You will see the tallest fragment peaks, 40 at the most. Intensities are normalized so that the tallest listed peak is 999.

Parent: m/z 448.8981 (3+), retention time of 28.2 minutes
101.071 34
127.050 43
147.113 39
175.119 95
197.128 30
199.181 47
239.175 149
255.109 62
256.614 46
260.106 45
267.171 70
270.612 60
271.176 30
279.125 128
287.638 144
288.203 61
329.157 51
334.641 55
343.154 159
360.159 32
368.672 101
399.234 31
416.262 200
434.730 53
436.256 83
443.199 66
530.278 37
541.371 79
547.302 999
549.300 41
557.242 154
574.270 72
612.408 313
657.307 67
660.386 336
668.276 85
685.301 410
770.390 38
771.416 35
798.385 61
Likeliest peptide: [Carbamidomethyl]-DRNNQIMQLR (prob. 65%) or D[Carbamidomethyl]RNNQIMQLR (prob. 5%)
The site of the modification is ambiguous.
What each peak is for the leading candidate:
- y4, 547.302
- b5, 685.301
- y5, 660.386
- y3, 416.262
- b5^2, 343.154
- b4, 557.242
- b4^2, 279.125
- y1, 175.119
- b5-NH3, 668.276
- a5, 657.307
- b3, 443.199
- b6, 798.385
- y2, 288.203
- b4-NH3^2, 270.612
- b5-NH3^2, 334.641
- b2, 329.157
- int MQ, 260.106
- a6, 770.390
- y4-NH3, 530.278
- y6-NH3, 771.416
- Imm-Q, 101.071
- y3-NH3, 399.234
- y2-NH3, 271.176

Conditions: The biological material was derived from Caenorhabditis elegans. Recorded for this sample: treatment: BS3 cross-linking; dose: 0.5 mM BS3; extract: in-gel trypsin digest of cross-linked bands. Digested with trypsin. The instrument was Orbitrap Ascend.